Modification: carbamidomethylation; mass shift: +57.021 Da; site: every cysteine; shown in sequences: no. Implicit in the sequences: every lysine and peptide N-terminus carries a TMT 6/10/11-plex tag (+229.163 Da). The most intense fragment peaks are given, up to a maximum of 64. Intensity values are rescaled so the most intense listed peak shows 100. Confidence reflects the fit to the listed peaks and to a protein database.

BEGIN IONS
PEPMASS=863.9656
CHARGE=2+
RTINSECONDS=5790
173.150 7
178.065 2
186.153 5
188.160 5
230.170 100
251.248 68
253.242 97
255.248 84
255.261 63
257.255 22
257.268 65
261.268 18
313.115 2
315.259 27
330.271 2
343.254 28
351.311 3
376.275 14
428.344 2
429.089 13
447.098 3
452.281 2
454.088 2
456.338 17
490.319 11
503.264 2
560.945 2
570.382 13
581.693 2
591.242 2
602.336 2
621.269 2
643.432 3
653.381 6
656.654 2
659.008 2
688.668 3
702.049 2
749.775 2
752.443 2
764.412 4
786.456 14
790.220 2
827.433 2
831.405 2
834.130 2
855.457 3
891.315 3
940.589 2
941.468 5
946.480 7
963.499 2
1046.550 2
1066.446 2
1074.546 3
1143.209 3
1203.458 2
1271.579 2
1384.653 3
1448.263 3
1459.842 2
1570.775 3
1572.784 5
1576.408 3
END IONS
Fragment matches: tag ion = 230.170; a1 = 315.259; b1 = 343.254; y1 = 376.275; a2 = 428.344; b2 = 456.338; y2 = 490.319; b3 = 570.382; y3 = 653.381; y4-NH3 = 764.412; b5 = 786.456; precursor-NH3++ = 855.457; y5 = 941.468; b6 = 946.480; a7 = 1046.550; b7 = 1074.546; y8 = 1271.579
Possible sequences:
- LLNTDCQYNK [99%]
Mods: only the fixed ones; Formula: C69[13C]8H125N17[15N]2O23S; Theoretical neutral mass: 1725.9126 Da; Mass error: +2.4 ppm; Intensity explained: 33%; Taxon: Cyprinodon variegatus; Neutral mass: 1725.917 Da; Residues whose order the peaks leave open: T4-D5

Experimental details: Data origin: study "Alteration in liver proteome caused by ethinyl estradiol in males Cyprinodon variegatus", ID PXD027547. Derived from Cyprinodon variegatus. Sample conditions: run type: fraction series; material: liver; sex: male; TMT mix: 5 ethinyl estradiol 100 ng/L pools and 5 solvent control (DMSO) pools; time: 7 days exposure. Protein cleavage by trypsin. The mass spectrometer was LTQ Orbitrap Elite.